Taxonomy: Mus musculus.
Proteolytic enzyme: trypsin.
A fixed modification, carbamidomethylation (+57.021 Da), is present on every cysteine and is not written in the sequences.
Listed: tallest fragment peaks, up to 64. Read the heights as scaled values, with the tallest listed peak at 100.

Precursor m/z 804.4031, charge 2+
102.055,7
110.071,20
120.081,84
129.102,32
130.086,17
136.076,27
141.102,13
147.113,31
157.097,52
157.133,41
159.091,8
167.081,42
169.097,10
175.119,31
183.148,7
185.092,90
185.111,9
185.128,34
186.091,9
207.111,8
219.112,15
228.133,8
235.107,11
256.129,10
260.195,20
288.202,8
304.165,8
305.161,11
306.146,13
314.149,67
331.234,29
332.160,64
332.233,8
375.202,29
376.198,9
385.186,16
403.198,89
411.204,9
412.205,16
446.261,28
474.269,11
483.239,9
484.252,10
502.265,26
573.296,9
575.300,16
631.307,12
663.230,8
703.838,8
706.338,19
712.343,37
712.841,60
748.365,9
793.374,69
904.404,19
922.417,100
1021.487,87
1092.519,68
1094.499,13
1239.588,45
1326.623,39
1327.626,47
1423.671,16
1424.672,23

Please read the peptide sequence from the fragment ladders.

Taking the precursor at m/z 804.4031 with its charge of 2+, we get a neutral mass of 1606.792 Da.

y series, read from the C-terminus, starting from water plus a proton (19.018):
y1 147.113: +128.095 = K
y2 260.195: +113.082 = L/I
y3 331.234: +71.039 = A
y4 446.261: +115.027 = D
y5 575.300: +129.039 = E
y6 706.338: +131.038 = M
y7 793.374: +87.036 = S
y8 922.417: +129.043 = E
y9 1021.487: +99.070 = V
y10 1092.519: +71.032 = A
y11 1239.588: +147.069 = F
y12 1326.623: +87.035 = S
y13 1423.671: +97.048 = P
Intact peptide (MH+) less the final y ion: 184.13 = tentatively A + L/I, order unknown

Sequence with mass gaps: [184.13 Da]PSFAVESMEDALK. L = Leu or Ile.

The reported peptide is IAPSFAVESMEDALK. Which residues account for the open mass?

184.13: IA, 184.121 by calculation
Its calculated mass is 1606.791 Da, and the precursor gives 1606.792.

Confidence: near certain, 99%
Assignments: 922.42: y8 | 185.09: internal-PS | 403.20: internal-APSF | 1021.49: y9 | 120.08: Imm-F | 793.37: y7 | 1092.52: y10 | 314.15: internal-PSF-H2O | 332.16: internal-PSF | 712.84: y13^2+i | 157.10: internal-PS-CO | 1327.63: y12+i | 1239.59: y11 | 167.08: internal-PS-H2O | 157.13: a2 | 1326.62: y12 | 712.34: y13^2 | 185.13: b2 | 129.10: y1-H2O | 147.11: y1 | 331.23: y3 | 446.26: y4 | 502.27: internal-PSFAV | 1424.67: y13+i | 260.20: y2 | 904.40: y8-H2O | 706.34: y6 | 130.09: y1-NH3 | 1423.67: y13 | 575.30: y5 | 219.11: internal-FA | 141.10: internal-AP-CO | 306.15: internal-SFA | 631.31: internal-PSFAVE | 235.11: internal-SF | 256.13: internal-APS | 169.10: internal-AP | 207.11: internal-SF-CO | 102.06: Imm-E